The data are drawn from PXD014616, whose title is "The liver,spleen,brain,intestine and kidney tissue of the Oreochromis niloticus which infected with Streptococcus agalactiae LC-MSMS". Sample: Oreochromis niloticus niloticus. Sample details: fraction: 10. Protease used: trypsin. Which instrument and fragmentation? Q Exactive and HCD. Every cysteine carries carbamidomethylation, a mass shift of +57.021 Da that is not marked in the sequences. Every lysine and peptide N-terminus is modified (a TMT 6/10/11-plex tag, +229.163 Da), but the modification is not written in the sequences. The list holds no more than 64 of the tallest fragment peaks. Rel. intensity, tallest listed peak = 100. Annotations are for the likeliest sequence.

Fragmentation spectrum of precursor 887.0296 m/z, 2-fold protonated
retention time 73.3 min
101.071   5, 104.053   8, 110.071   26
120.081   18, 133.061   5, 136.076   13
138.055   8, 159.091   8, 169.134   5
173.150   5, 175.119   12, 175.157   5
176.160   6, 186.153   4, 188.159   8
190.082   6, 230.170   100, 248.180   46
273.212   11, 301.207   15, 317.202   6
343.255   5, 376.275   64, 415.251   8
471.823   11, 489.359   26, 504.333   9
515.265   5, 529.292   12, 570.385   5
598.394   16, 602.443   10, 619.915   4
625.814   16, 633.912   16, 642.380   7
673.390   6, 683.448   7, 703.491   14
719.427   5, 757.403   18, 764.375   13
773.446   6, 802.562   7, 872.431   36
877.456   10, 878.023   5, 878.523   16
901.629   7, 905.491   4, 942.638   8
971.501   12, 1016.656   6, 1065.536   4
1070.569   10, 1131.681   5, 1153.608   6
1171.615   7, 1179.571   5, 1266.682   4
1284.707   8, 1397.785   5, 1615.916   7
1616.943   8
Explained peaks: [(376.275, "y(1)"), (489.359, "y(2)"), (602.443, "y(3)"), (703.491, "y(4)"), (802.562, "y(5)"), (901.629, "y(6)"), (1016.656, "y(7)"), (1131.681, "y(8)"), (301.207, "b(1)"), (415.251, "b(2)"), (529.292, "b(3)"), (642.380, "b(4)"), (757.403, "b(5)"), (872.431, "b(6)"), (971.501, "b(7)"), (1070.569, "b(8)"), (1171.615, "b(9)"), (1284.707, "b(10)"), (1397.785, "b(11)"), (1153.608, "b(9)-H2O"), (1266.682, "b(10)-H2O"), (273.212, "a(1)"), (878.023, "parent-H2O++"), (878.523, "parent-NH3++"), (230.170, "tag ion")]
First choice: ANNLDDVVTIIK
Estimated confidence: high, 99%
PTMs: only the fixed ones; Elemental formula: C73[13C]8H139N17[15N]2O24; Calculated mass: 1772.0449 Da; Mass error: -0.2 ppm; Share of listed intensity explained: 54%; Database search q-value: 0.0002